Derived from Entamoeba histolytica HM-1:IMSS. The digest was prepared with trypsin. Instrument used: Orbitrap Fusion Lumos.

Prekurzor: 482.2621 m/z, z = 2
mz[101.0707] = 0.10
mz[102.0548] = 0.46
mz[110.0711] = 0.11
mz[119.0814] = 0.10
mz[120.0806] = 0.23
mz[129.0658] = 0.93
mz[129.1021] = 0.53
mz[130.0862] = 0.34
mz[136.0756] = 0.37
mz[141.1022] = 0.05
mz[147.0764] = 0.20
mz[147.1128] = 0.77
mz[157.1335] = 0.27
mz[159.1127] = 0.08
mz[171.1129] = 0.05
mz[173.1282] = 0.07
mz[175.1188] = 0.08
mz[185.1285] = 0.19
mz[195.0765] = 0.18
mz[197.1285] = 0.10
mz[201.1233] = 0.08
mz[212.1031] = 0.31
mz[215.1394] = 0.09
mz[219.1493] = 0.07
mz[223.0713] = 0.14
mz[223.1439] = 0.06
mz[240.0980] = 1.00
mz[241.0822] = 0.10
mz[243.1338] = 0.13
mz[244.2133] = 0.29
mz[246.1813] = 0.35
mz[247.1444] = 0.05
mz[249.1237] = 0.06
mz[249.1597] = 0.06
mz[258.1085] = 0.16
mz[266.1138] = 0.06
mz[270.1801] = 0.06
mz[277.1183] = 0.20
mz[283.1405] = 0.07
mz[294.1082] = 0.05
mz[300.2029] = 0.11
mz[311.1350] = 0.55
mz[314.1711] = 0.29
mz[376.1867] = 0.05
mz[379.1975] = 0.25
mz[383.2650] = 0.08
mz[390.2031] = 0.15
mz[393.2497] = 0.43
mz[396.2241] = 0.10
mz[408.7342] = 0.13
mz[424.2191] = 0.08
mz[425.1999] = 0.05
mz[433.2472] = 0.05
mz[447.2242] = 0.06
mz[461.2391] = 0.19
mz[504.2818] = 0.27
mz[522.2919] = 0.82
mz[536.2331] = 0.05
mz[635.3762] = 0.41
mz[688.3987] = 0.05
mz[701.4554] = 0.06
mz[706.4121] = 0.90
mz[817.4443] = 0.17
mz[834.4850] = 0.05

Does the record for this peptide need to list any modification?
No, nothing to report.

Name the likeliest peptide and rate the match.
EQAIEFVK (99%)

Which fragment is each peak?
240.10: b2-H2O+, 706.41: y6+, 522.29: y4+, 147.11: y1+, 311.14: b3-H2O+, 129.10: y1-H2O+, 102.05: a1+, 393.25: y3+, 635.38: y5+, 246.18: y2+, 130.09: y1-NH3+, 314.17: AIE internal, 504.28: y4-H2O+, 157.13: AI-CO internal, 120.08: imm(F), 277.12: EF internal, 185.13: AI internal, 461.24: AIEF internal, 817.44: y7-NH3+, 258.11: b2+, 390.20: IEF internal, 243.13: IE internal, 408.73: y7-H2O++, 101.07: imm(Q), 241.08: b2-NH3+, 215.14: IE-CO internal, 424.22: b4-H2O+, 219.15: FV-CO internal, 249.12: EF-CO internal, 376.19: EFV internal, 425.20: b4-NH3+, 688.40: y6-H2O+, 247.14: FV internal